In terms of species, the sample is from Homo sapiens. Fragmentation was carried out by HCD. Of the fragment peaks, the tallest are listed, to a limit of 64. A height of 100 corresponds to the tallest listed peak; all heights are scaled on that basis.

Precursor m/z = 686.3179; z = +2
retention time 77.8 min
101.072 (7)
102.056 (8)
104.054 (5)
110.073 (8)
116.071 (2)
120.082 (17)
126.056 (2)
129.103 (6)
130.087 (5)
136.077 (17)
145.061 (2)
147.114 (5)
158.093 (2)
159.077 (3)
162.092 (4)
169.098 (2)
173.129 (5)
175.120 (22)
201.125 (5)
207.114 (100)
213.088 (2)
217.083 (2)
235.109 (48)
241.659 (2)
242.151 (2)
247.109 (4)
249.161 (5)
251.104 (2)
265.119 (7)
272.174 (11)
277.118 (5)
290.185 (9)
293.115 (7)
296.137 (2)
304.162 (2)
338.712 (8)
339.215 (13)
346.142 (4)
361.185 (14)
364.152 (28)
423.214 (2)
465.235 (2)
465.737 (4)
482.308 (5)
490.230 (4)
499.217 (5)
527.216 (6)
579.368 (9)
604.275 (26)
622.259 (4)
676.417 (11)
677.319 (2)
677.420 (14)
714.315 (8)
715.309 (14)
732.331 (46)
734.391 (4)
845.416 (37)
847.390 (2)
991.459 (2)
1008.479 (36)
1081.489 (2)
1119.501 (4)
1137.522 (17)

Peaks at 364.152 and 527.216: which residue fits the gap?
Spacing 163.064 -> tyrosine (Y), residue mass 163.063.

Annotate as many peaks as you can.
175.120 [y(1) +R], 304.162 [y(2) +E], 361.185 [y(3) +G], 490.230 [y(4) +E], 604.275 [y(5) +N], 732.331 [y(6) +Q], 845.416 [y(7) +L], 423.214 [y(7)++], 1008.479 [y(8) +Y], 1137.522 [y(9) +E], 235.109 [b(2) +SF], 364.152 [b(3) +E], 527.216 [b(4) +Y], 158.093 [y(1)-NH3], 714.315 [y(6)-H2O], 715.309 [y(6)-NH3], 991.459 [y(8)-NH3], 1119.501 [y(9)-H2O], 346.142 [b(3)-H2O], 207.114 [a(2)], 677.319 [p-H2O++], 242.151 [internal LQ], 265.119 [internal EY-CO], 277.118 [internal FE], 293.115 [internal EY], 101.072 [imm. Q], 102.056 [imm. E], 120.082 [imm. F], 136.077 [imm. Y]

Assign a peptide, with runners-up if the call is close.
SFEYLQNEGER (99%)

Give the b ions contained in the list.
b2, b3 and b4.

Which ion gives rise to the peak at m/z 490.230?
At m/z 490.230 the ion is y(4), which denotes the last 4 residues (EGER), charge 1+.